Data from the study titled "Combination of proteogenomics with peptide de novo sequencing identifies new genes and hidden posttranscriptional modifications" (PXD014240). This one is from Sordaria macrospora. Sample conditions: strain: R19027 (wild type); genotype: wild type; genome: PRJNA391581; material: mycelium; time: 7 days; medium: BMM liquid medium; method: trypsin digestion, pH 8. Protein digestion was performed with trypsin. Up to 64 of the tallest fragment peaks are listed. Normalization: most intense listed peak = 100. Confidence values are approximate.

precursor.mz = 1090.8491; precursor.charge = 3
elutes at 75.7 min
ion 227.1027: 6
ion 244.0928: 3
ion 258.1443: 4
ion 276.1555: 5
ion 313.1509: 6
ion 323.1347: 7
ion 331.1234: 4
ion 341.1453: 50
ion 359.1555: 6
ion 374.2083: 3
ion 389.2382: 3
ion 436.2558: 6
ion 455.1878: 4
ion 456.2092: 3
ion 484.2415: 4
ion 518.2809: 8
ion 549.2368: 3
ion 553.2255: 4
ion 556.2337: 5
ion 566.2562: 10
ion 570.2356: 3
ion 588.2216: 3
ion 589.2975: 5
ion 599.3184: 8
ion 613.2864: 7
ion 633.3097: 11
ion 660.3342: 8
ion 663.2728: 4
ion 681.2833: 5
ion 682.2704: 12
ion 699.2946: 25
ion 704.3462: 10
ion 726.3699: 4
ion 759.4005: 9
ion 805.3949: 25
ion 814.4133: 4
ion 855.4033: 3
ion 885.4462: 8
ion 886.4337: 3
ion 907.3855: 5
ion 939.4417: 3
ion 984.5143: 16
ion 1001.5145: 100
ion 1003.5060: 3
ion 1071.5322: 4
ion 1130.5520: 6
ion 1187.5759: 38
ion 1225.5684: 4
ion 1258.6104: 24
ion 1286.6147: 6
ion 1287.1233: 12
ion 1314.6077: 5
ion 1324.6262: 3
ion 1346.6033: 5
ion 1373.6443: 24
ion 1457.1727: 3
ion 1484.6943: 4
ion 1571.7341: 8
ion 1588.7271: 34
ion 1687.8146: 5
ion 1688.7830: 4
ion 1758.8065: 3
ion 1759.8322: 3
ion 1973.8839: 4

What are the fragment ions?
276.1555 = y2; 389.2382 = y3; 518.2809 = y4; 633.3097 = y5; 704.3462 = y6; 805.3949 = y7; 1001.5145 = y9; 1130.5520 = y10; 1187.5759 = y11; 1258.6104 = y12; 1373.6443 = y13; 1588.7271 = y15; 1687.8146 = y16; 1286.6147 = y25++; 359.1555 = b3; 456.2092 = b4; 699.2946 = b6; 258.1443 = y2-H2O; 227.1027 = b2-H2O; 341.1453 = b3-H2O; 553.2255 = b5-NH3; 681.2833 = b6-H2O; 682.2704 = b6-NH3; 907.3855 = b9-NH3; 244.0928 = internal-NE; 313.1509 = internal-TNP; 331.1234 = internal-SQD; 374.2083 = internal-PLY; 436.2558 = internal-PGAPL; 455.1878 = internal-NPNE; 484.2415 = internal-PVTAD; 566.2562 = internal-PNEPGA; 589.2975 = internal-PLYSQ; 599.3184 = internal-PGAPLY; 613.2864 = internal-PVTADE; 660.3342 = internal-PLYSQA; 1287.1233 = y25++ 13C

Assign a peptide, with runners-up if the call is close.
[Acetyl]-TTNPNEPGAPLYSQAVSQDAGEPVTADEIEK
Assignment confidence: secure
Lower-ranked matches: none close

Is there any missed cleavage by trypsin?
Zero.